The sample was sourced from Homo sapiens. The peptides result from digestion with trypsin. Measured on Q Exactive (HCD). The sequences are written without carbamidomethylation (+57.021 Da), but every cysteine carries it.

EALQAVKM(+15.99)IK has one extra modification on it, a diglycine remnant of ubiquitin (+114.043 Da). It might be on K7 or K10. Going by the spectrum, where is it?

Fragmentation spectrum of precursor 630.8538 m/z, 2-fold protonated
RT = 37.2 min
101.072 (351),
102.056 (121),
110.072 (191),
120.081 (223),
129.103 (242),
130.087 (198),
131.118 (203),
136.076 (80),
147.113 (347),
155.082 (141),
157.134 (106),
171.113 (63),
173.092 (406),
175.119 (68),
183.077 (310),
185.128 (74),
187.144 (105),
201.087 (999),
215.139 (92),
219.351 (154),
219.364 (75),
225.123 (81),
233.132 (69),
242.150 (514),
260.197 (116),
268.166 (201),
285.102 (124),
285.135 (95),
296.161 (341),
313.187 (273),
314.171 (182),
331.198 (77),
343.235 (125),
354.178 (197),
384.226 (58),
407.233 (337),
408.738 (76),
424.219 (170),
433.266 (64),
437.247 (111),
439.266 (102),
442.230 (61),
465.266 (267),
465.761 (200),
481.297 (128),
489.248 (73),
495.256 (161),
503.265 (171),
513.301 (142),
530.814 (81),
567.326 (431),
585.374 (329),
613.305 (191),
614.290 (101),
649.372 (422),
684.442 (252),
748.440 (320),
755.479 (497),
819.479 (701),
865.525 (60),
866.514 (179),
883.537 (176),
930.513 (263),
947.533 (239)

Site: K7. Peptide: EALQAVK(+114.04)M(+15.99)IK. There is a fit between y1 at 147.113, y2 at 260.197 and y3 at 407.233 and K7, and none between y1 at 147.113, y2 at 260.197 and y3 at 407.233 and K10.

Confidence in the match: 0.99
Ions assigned: 201.087 = b2, 819.479 = y6, 242.150 = int LQ, 755.479 = y6-CH4SO, 649.372 = y4, 173.092 = a2, 101.072 = Q immonium, 147.113 = y1, 296.161 = b3-H2O, 407.233 = y3, 585.374 = y4-CH4SO, 748.440 = y5, 183.077 = b2-H2O, 313.187 = int ALQ, 930.513 = y7-NH3, 684.442 = y5-CH4SO, 129.103 = y1-H2O, 947.533 = y7, 465.761 = y7-NH3^2, 130.087 = y1-NH3, 314.171 = b3, 883.537 = y7-CH4SO, 503.265 = int K(+114.04)M(+15.99)I, 424.219 = b4-H2O, 495.256 = b5-H2O, 343.235 = y3-CH4SO, 102.056 = a1, 260.197 = y2, 157.134 = int AL-CO, 530.814 = y8^2, 185.128 = int AL, 489.248 = int VK(+114.04)M(+15.99), 171.113 = int AV, 442.230 = b4, 384.226 = int ALQA